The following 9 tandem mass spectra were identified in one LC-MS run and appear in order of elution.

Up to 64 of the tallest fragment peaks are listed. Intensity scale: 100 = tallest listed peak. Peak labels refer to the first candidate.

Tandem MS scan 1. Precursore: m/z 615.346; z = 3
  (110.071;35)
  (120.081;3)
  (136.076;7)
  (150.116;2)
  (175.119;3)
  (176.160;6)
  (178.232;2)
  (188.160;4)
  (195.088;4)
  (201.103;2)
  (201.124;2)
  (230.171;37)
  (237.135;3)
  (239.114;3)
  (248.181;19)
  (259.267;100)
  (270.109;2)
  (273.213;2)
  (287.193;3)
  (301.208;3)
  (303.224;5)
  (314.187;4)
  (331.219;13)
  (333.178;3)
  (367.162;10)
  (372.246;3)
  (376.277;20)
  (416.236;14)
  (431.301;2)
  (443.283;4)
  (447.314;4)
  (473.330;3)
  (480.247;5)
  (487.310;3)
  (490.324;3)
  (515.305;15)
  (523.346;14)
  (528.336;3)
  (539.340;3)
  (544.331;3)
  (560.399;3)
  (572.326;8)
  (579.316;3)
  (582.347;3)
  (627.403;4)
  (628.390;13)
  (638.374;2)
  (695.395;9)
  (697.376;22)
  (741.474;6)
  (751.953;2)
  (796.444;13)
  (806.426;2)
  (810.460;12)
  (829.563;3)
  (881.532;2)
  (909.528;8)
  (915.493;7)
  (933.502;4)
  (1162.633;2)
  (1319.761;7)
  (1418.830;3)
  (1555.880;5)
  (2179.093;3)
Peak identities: 376.28 (y(1) +K[TMT6plex]); 523.35 (y(2) +F); 638.37 (y(3) +D); 695.40 (y(4) +G); 796.44 (y(5) +T); 933.50 (y(6) +H); 331.22 (b(1) +[TMT6plex]-T); 582.35 (b(4) +PPG); 697.38 (b(5) +N[Deamidated]); 810.46 (b(6) +I); 909.53 (b(7) +V); 915.49 (y(6)-H2O); 303.22 (a(1)); 881.53 (a(7)); 270.11 (internal PGN[Deamidated]); 367.16 (internal PPGN[Deamidated]); 480.25 (internal PPGN[Deamidated]I); 579.32 (internal PPGN[Deamidated]IV); 110.07 (imm. H); 120.08 (imm. F); 230.17 (whole tag)
Proposed sequence: [TMT6plex]-TPPGN[Deamidated]IVHTGDFK[TMT6plex] via the M+2 peak
Certainty: 0.90
Formula: C78[13C]8H134N18[15N]2O24
Calculated monoisotopic mass: 1841.0089 Da
Order taken from the database: P2-G4

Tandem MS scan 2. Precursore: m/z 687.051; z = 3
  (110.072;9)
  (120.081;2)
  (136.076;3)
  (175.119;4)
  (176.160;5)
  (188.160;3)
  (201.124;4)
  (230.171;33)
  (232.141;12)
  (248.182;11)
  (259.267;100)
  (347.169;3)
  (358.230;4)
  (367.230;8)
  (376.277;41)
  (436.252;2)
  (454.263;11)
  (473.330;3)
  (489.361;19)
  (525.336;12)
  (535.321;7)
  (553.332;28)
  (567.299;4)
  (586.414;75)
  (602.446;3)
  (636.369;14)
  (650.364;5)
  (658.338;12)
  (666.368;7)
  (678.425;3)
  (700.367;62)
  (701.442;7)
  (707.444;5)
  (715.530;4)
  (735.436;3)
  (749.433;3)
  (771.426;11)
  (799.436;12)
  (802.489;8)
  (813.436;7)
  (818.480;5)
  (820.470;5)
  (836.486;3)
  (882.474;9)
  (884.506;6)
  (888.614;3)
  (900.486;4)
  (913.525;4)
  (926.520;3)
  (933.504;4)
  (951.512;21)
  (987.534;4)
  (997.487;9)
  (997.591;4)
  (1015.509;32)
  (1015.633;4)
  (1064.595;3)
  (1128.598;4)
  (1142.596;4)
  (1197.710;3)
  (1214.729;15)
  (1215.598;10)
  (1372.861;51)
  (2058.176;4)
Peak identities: 376.28 (y(1) +K[TMT6plex]); 489.36 (y(2) +L); 586.41 (y(3) +P); 701.44 (y(4) +D); 802.49 (y(5) +T); 367.23 (b(1) +[TMT6plex]-H); 454.26 (b(2) +S); 553.33 (b(3) +V); 700.37 (b(4) +M[Oxidation]); 799.44 (b(5) +V); 900.49 (b(6) +T); 1015.51 (b(7) +D); 1128.60 (b(8) +L); 913.53 (y(6)-NH3); 436.25 (b(2)-H2O); 535.32 (b(3)-H2O); 636.37 (b(4)-CH4SO); 735.44 (b(5)-CH4SO); 836.49 (b(6)-CH4SO); 882.47 (b(6)-H2O); 951.51 (b(7)-CH4SO); 1064.60 (b(8)-CH4SO); 525.34 (a(3)); 201.12 (internal VT); 110.07 (imm. H); 230.17 (whole tag)
Proposed sequence: [TMT6plex]-HSVM[Oxidation]VTDLQTDPLK[TMT6plex] via the M+1 peak
Certainty: 0.99
Formula: C84[13C]8H154N20[15N]2O28S
Calculated monoisotopic mass: 2057.1233 Da
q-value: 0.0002
Order taken from the database: none

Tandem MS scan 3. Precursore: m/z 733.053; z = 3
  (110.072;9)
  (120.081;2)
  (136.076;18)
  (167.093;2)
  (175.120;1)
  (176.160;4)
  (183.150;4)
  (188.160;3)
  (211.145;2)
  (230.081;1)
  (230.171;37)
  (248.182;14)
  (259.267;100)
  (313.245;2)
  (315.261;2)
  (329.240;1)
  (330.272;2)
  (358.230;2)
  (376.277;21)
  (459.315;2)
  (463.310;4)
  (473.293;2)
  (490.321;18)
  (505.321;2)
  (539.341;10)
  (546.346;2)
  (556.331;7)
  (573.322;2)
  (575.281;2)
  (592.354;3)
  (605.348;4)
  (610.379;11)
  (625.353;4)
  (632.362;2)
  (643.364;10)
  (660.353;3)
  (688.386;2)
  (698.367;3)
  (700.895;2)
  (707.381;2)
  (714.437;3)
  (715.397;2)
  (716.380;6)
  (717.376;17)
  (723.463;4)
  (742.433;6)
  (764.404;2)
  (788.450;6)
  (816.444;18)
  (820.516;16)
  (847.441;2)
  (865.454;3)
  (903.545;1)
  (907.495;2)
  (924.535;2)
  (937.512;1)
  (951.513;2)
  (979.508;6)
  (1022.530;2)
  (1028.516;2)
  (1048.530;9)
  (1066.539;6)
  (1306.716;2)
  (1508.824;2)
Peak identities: 376.28 (y(1) +K[TMT6plex]); 539.34 (y(2) +Y); 610.38 (y(3) +A); 723.46 (y(4) +L); 820.52 (y(5) +P); 358.23 (b(1) +[TMT6plex]-Q); 573.32 (b(3) +NT); 660.35 (b(4) +S); 717.38 (b(5) +G); 816.44 (b(6) +V); 979.51 (b(7) +Y); 1066.54 (b(8) +S); 1048.53 (b(8)-H2O); 632.36 (a(4)); 788.45 (a(6)); 951.51 (a(7)); 136.08 (imm. Y); 230.17 (whole tag)
Proposed sequence: [TMT6plex]-QNTSGVYSYM[Oxidation]PLAYK[TMT6plex] via the M+1 peak
Certainty: 0.99
Formula: C94[13C]8H156N20[15N]2O29S
Calculated monoisotopic mass: 2195.1338 Da
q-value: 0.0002
Order taken from the database: N2-T3, Y9-M10

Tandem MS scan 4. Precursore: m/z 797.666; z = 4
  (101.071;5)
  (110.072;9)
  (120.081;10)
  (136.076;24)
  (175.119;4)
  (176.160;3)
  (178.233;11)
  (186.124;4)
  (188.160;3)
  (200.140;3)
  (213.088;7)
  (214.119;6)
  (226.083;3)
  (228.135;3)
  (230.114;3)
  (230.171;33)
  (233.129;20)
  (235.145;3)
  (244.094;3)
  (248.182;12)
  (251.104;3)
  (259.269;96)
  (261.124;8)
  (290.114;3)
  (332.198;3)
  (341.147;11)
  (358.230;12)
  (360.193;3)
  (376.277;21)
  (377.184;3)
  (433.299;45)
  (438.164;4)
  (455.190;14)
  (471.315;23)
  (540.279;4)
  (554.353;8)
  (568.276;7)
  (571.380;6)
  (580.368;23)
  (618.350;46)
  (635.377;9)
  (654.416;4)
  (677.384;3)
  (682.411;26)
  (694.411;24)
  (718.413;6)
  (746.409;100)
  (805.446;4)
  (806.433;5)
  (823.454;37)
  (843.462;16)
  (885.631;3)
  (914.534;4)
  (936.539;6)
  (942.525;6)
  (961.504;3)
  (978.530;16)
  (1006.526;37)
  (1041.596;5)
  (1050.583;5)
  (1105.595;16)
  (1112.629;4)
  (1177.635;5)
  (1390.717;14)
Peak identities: 376.28 (y(1) +K[TMT6plex]); 433.30 (y(2) +G); 580.37 (y(3) +F); 694.41 (y(4) +N); 823.45 (y(5) +E); 936.54 (y(6) +I); 1050.58 (y(7) +N); 1390.72 (y(10) +PDQ); 358.23 (b(1) +[TMT6plex]-Q); 471.32 (b(2) +L); 618.35 (b(3) +M[Oxidation]); 746.41 (b(4) +Q); 843.46 (b(5) +P); 1006.53 (b(6) +Y); 1105.60 (b(7) +V); 677.38 (y(4)-NH3); 805.45 (y(5)-H2O); 806.43 (y(5)-NH3); 554.35 (b(3)-CH4SO); 682.41 (b(4)-CH4SO); 942.53 (b(6)-CH4SO); 1041.60 (b(7)-CH4SO); 1112.63 (b(8)-CH4SO); 718.41 (a(4)); 978.53 (a(6)); 186.12 (internal VN-CO); 200.14 (internal NI-CO); 213.09 (internal PD); 214.12 (internal VN); 228.14 (internal NI); 233.13 (internal PY-CO); 244.09 (internal DQ); 251.10 (internal SY); 261.12 (internal PY); 341.15 (internal PDQ); 360.19 (internal PYV); 377.18 (internal YVN); 455.19 (internal PDQN); 568.28 (internal PDQNI); 101.07 (imm. Q); 120.08 (imm. F); 136.08 (imm. Y); 230.17 (whole tag)
Proposed sequence: [TMT6plex]-QLM[Oxidation]QPYVAGSYVNVPDQNIENFGK[TMT6plex] via the M+2 peak
Certainty: 0.95
Formula: C137[13C]8H223N33[15N]2O43S
Calculated monoisotopic mass: 3184.6269 Da
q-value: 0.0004
Order taken from the database: A8-V14, P15-Q17

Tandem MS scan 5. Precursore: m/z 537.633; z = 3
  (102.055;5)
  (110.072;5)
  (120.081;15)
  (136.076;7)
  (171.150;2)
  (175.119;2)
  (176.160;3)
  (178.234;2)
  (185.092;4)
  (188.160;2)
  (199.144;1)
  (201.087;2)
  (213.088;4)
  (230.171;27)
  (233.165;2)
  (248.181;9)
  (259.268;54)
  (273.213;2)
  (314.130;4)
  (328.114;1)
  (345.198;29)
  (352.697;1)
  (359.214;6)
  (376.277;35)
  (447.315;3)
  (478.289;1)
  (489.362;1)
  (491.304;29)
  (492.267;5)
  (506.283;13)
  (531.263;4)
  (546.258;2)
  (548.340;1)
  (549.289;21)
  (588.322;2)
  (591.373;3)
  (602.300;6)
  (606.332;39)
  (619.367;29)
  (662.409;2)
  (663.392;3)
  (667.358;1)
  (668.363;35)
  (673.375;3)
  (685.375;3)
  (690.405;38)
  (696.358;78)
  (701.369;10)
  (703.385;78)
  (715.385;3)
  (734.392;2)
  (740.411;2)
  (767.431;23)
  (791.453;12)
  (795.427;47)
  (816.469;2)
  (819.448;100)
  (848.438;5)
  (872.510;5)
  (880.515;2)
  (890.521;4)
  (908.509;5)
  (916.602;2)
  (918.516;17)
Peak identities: 376.28 (y(1) +K[TMT6plex]); 491.30 (y(2) +D); 606.33 (y(3) +D); 703.39 (y(4) +P); 816.47 (y(5) +I); 345.20 (b(1) +[TMT6plex]-N[Deamidated]); 492.27 (b(2) +F); 549.29 (b(3) +G); 696.36 (b(4) +F); 795.43 (b(5) +V); 908.51 (b(6) +I); 588.32 (y(3)-H2O); 685.38 (y(4)-H2O); 668.36 (a(4)); 767.43 (a(5)); 880.52 (a(6)); 185.09 (internal PD-CO); 213.09 (internal PD); 328.11 (internal PDD); 120.08 (imm. F); 230.17 (whole tag)
Proposed sequence: [TMT6plex]-N[Deamidated]FGFVIPDDK[TMT6plex]
Certainty: 0.99
Formula: C70[13C]8H117N13[15N]2O21
Calculated monoisotopic mass: 1609.8758 Da
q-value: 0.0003
Order taken from the database: none

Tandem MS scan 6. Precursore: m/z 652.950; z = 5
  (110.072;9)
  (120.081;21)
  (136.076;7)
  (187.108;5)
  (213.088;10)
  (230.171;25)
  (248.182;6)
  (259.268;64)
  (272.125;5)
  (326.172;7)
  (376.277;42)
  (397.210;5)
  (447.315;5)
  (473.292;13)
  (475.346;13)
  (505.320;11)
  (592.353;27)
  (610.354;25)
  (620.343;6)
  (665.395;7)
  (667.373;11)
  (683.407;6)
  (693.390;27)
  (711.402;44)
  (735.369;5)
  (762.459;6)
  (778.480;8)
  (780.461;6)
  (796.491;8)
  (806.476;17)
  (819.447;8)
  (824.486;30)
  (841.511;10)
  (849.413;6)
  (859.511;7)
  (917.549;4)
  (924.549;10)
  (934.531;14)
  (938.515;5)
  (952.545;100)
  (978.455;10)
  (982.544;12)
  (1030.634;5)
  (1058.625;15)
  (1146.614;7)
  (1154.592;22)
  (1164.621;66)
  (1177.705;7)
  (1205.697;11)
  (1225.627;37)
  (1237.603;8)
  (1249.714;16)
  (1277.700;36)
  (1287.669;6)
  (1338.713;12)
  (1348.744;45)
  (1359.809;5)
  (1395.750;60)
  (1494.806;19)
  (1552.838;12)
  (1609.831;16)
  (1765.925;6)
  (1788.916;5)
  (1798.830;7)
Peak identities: 376.28 (y(1) +K[TMT6plex]); 505.32 (y(2) +E); 592.35 (y(3) +S); 762.46 (y(5) +GI); 859.51 (y(6) +P); 1154.59 (y(9) +GD[Cation:Na]T); 1225.63 (y(10) +A); 1338.71 (y(11) +I); 1494.81 (y(13) +VG); 1609.83 (y(14) +D); 1765.93 (y(16) +GV); 473.29 (b(3) +[TMT6plex]-TAA); 610.35 (b(4) +H); 711.40 (b(5) +T); 824.49 (b(6) +I); 952.55 (b(7) +Q); 1164.62 (b(9) +PD); 1277.70 (b(10) +I); 1348.74 (b(11) +A); 1552.84 (b(13) +FG); 693.39 (b(5)-H2O); 806.48 (b(6)-H2O); 934.53 (b(7)-H2O); 1146.61 (b(9)-H2O); 683.41 (a(5)); 796.49 (a(6)); 924.55 (a(7)); 1249.71 (a(10)); 213.09 (internal PD); 272.13 (internal GVD); 326.17 (internal PDI); 397.21 (internal PDIA); 110.07 (imm. H); 120.08 (imm. F); 230.17 (whole tag)
Proposed sequence: [TMT6plex]-TAAHTIQPDIAFGVDVGIAGDTPGISEK[TMT6plex] with a sodium ion in place of a proton (+21.982 Da); the site is not settled
Certainty: 0.90

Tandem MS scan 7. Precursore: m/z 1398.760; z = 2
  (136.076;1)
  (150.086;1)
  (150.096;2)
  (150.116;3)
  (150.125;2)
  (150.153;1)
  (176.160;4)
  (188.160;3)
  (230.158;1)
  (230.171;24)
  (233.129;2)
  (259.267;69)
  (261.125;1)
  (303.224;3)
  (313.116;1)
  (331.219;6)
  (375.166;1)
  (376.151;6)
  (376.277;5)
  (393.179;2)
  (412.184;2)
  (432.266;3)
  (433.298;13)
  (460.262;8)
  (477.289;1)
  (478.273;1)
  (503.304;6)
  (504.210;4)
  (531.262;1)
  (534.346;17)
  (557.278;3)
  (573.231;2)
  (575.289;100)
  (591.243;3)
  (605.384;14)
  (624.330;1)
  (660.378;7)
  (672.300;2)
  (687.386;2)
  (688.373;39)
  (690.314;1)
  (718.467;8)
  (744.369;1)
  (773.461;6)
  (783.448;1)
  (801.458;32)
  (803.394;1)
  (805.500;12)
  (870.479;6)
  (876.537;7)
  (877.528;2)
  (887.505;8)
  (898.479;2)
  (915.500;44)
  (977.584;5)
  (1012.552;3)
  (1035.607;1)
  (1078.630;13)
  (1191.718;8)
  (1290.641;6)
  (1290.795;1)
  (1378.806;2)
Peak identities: 376.28 (y(1) +K[TMT6plex]); 433.30 (y(2) +G); 534.35 (y(3) +T); 605.38 (y(4) +A); 718.47 (y(5) +L); 805.50 (y(6) +S); 876.54 (y(7) +A); 977.58 (y(8) +T); 1078.63 (y(9) +T); 1191.72 (y(10) +I); 1290.80 (y(11) +V); 331.22 (b(1) +[TMT6plex]-T); 460.26 (b(2) +E); 575.29 (b(3) +D); 688.37 (b(4) +I); 801.46 (b(5) +L); 915.50 (b(6) +N); 1012.55 (b(7) +P); 1290.64 (b(9) +YD); 557.28 (b(3)-H2O); 783.45 (b(5)-H2O); 898.48 (b(6)-NH3); 303.22 (a(1)); 432.27 (a(2)); 660.38 (a(4)); 773.46 (a(5)); 887.51 (a(6)); 233.13 (internal PY-CO); 261.13 (internal PY); 375.17 (internal NPY); 376.15 (internal PYD); 504.21 (internal PYDQ); 591.24 (internal PYDQS); 690.31 (internal PYDQSV); 136.08 (imm. Y); 230.17 (whole tag)
Proposed sequence: [TMT6plex]-TEDILNPYDQSVITTASLATGK[TMT6plex] via the M+1 peak
Certainty: 0.98
Formula: C117[13C]8H205N27[15N]2O42
Calculated monoisotopic mass: 2794.5006 Da
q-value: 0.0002
Order taken from the database: Y8-D9, Q10-S11

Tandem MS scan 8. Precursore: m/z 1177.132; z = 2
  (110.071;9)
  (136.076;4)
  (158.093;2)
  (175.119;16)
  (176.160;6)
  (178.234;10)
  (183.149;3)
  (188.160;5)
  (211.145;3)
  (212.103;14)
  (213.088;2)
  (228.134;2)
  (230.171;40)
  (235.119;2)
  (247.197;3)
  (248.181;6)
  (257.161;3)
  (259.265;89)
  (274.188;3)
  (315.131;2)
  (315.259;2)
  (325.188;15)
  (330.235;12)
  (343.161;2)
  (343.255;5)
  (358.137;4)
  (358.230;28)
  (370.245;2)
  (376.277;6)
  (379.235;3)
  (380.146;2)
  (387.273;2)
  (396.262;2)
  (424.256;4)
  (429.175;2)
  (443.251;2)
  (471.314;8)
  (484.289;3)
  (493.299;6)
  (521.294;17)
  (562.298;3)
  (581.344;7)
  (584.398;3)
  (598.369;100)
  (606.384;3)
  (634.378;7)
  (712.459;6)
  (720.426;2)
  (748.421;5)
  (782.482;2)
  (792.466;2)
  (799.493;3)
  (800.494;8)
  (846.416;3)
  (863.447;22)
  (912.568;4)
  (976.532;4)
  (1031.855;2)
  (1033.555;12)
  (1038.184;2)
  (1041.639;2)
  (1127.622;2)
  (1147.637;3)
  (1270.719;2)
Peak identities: 175.12 (y(1) +R); 274.19 (y(2) +V); 387.27 (y(3) +L); 598.37 (y(5) +PN); 358.23 (b(1) +[TMT6plex]-Q); 521.29 (b(2) +Y); 634.38 (b(3) +L); 748.42 (b(4) +N); 863.45 (b(5) +D); 976.53 (b(6) +L); 1033.56 (b(7) +G); 158.09 (y(1)-NH3); 257.16 (y(2)-NH3); 370.25 (y(3)-NH3); 484.29 (y(4)-NH3); 581.34 (y(5)-NH3); 846.42 (b(5)-NH3); 330.24 (a(1)); 493.30 (a(2)); 606.38 (a(3)); 720.43 (a(4)); 212.10 (internal PN); 213.09 (internal DP); 228.13 (internal LN); 325.19 (internal PNL); 343.16 (internal LND); 380.15 (internal SYE); 424.26 (internal PNLV); 136.08 (imm. Y); 230.17 (whole tag)
Proposed sequence: [TMT6plex]-QYLNDLGISYEIDPNLVR via the M+2 peak
Certainty: 0.99
Formula: C103[13C]4H168N25[15N]O33
Calculated monoisotopic mass: 2350.2372 Da
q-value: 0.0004
Order taken from the database: I8-D13, P14-N15

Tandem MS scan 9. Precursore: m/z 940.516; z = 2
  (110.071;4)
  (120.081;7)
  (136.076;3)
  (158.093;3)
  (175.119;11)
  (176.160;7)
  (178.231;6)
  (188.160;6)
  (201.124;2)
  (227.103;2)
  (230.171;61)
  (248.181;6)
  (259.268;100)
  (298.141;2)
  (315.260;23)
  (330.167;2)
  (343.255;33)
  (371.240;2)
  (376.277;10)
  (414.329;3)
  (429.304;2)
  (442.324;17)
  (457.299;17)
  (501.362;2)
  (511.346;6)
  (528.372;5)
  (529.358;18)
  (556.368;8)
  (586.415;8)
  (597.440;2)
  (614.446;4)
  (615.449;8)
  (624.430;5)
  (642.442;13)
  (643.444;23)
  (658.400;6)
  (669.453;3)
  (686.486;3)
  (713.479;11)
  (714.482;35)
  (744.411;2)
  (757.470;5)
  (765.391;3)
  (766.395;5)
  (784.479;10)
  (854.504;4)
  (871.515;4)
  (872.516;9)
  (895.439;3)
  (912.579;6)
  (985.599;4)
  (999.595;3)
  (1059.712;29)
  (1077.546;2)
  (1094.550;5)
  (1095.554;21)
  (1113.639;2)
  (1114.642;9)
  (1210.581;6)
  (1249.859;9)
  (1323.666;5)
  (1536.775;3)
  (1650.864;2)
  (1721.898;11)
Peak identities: 175.12 (y(1) +R); 765.39 (y(6)); 1094.55 (y(9) +SIE); 343.26 (b(1) +[TMT6plex]-L); 457.30 (b(2) +N); 556.37 (b(3) +V); 669.45 (b(4) +L); 784.48 (b(5) +D); 871.52 (b(6) +S); 1113.64 (b(8) +IE); 158.09 (y(1)-NH3); 315.26 (a(1)); 429.30 (a(2)); 528.37 (a(3)); 330.17 (internal SIE); 120.08 (imm. F); 230.17 (whole tag); 766.40 (y(6) M+1); 872.52 (b(6) M+1); 1095.55 (y(9) M+1); 1114.64 (b(8) M+1)
Proposed sequence: [TMT6plex]-LNVLDSIEFVQSER via the M+2 peak
Certainty: 0.99
Formula: C80[13C]4H137N20[15N]O27
Calculated monoisotopic mass: 1877.0097 Da
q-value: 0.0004
Order taken from the database: I7-E8, F9-E13

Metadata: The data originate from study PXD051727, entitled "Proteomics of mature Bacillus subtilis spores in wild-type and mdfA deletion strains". This sample is of Bacillus subtilis PY79 origin. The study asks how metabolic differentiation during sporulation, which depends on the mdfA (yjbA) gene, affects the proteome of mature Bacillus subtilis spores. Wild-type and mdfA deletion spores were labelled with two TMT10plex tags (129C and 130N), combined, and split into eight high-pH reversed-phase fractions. Experimental condition: strain: PY79; material: mature spores; extract: high pH reversed-phase peptide fraction; fraction: 4. Protease used: trypsin. Note that the instrument was Orbitrap Fusion.